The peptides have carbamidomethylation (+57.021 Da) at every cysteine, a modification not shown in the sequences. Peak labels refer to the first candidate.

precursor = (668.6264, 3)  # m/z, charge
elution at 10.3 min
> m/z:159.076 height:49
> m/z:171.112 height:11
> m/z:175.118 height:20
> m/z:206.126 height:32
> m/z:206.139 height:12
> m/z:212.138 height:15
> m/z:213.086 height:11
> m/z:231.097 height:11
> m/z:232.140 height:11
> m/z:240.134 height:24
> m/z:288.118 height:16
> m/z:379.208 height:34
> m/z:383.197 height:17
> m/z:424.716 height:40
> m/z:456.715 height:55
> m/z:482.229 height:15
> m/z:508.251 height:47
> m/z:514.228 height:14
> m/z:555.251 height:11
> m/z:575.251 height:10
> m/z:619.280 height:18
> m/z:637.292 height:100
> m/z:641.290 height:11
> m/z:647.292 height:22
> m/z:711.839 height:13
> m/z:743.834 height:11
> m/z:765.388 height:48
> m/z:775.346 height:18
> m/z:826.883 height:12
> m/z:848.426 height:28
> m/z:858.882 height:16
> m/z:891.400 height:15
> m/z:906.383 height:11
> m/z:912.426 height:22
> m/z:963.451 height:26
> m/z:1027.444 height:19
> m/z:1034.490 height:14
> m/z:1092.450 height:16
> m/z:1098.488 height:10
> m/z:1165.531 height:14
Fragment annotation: b2 at 159.076, y1 at 175.118, internal ET-H2O at 213.086, internal ET at 231.097, y2 at 232.140, b3 at 288.118, y3 at 379.208, y6++ at 383.197, y7-CH4SO++ at 424.716, y7++ at 456.715, y8-CH4SO++ at 482.229, y4 at 508.251, y8++ at 514.228, y5-H2O at 619.280, y5 at 637.292, precursor-CH4SO+++ at 647.292, y12-CH4SO++ at 711.839, y12++ at 743.834, y6 at 765.388, b7 at 775.346, y14-CH4SO++ at 826.883, y7-CH4SO at 848.426, y14++ at 858.882, b8 at 906.383, y7 at 912.426, y8-CH4SO at 963.451, y8 at 1027.444, y9-CH4SO at 1034.490, b10 at 1092.450, y9 at 1098.488, y10-CH4SO at 1165.531
Call: SAETEKEMAN[+0.9840]M[+15.9949]KEEFGR
Posterior probability: 0.99
Mods: deamidation on N10 and oxidation on M11; Molecular formula: C81H130N22O33S2; Theoretical neutral mass: 2002.8612 Da; Mass error: -1.9 ppm; Backbone bonds with an ion: 13 of 16; From protein: Myosin-6 (Myh6, Q02566); Position in protein: 844-860; Taxon: Mus musculus; Neutral mass: 2002.857 Da; Residues whose order the peaks leave open: S1-A2, T4-E5, K6-E7

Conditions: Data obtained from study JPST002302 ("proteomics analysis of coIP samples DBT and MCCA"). Taxon: Mus musculus. Recorded for this sample: genotype: wild type; treatment: anti-MCCA antibody pull-down. The digestion used trypsin. Instrument = Q Exactive; fragmentation = HCD.